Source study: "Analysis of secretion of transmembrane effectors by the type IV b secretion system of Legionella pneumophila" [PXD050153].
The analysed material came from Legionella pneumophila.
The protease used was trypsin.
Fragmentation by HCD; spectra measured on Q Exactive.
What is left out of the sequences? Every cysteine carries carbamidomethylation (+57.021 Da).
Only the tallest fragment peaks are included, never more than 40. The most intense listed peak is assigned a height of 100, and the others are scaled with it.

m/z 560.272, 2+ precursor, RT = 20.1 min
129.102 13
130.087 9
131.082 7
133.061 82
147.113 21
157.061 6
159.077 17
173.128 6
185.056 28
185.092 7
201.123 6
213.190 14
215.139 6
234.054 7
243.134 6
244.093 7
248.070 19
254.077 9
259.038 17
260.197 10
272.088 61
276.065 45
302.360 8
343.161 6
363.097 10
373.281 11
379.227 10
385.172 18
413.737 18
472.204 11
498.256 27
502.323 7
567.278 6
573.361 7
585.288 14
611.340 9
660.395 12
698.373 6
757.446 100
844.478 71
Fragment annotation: 147.11 y1 | 260.20 y2 | 373.28 y3 | 502.32 y4 | 573.36 y5 | 660.40 y6 | 757.45 y7 | 379.23 y7^2 | 844.48 y8 | 276.07 b2 | 363.10 b3 | 129.10 y1-H2O | 130.09 y1-NH3 | 413.74 y8-H2O^2 | 248.07 a2 | 131.08 SA-CO internal | 159.08 SA internal | 185.09 SP internal | 215.14 EI-CO internal | 243.13 EI internal | 343.16 SPSA internal | 385.17 PSAE internal | 498.26 PSAEI internal | 611.34 PSAEII internal
Possible peptides:
1) DCSPSAEIIK (confidence 99%)
Modifications: only the fixed ones; Formula: C46H78N12O18S; Matched intensity: 62%; Cleavages seen: 8 of 9; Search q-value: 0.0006; Neutral mass: 1118.529 Da; Order taken from the database: D1-C2